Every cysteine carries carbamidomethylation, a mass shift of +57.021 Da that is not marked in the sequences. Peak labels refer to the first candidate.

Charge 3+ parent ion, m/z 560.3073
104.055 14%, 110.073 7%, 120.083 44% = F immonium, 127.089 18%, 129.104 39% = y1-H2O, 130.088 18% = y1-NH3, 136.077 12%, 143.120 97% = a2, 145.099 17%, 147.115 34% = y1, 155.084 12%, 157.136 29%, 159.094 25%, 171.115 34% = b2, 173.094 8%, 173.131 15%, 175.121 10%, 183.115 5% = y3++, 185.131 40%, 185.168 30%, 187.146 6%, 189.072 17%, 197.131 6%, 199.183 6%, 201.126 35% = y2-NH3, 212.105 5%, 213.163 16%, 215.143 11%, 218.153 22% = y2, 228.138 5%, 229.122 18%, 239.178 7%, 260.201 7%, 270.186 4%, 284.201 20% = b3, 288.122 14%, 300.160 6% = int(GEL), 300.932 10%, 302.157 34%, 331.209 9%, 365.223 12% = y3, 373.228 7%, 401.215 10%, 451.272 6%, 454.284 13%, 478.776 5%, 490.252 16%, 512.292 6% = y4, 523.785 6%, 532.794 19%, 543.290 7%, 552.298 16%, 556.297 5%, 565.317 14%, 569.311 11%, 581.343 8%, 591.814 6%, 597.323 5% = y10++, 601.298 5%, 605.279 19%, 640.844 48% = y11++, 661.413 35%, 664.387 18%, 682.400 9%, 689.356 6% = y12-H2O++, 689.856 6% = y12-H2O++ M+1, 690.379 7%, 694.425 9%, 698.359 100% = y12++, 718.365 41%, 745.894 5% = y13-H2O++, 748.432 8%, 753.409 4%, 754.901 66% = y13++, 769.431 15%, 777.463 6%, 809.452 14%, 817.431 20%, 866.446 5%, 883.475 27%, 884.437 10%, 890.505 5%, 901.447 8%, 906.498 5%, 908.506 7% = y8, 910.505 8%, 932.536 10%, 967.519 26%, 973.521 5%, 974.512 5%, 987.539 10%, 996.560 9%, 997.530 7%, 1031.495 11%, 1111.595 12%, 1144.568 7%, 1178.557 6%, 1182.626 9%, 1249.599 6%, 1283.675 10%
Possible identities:
#1 GLIDSERPGELFFAK | confident
Mods: none
Elemental formula: C77H119N19O23
Error: +16.3 ppm
Share of listed intensity explained: 39%
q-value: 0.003
Observed mass: 1677.900 Da
Peptide ends: one end was not made by the enzyme
Order taken from the database: G1-L2, E6-R7, P8-L11

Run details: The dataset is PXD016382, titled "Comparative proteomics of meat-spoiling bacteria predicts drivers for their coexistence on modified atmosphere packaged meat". Conditions of this sample: material: bacterial cells; medium: meat simulation medium; time: exponential growth phase. Digestion of the proteins employed trypsin. Mass spectrometer: Q Exactive HF-X. Fragmentation method: HCD.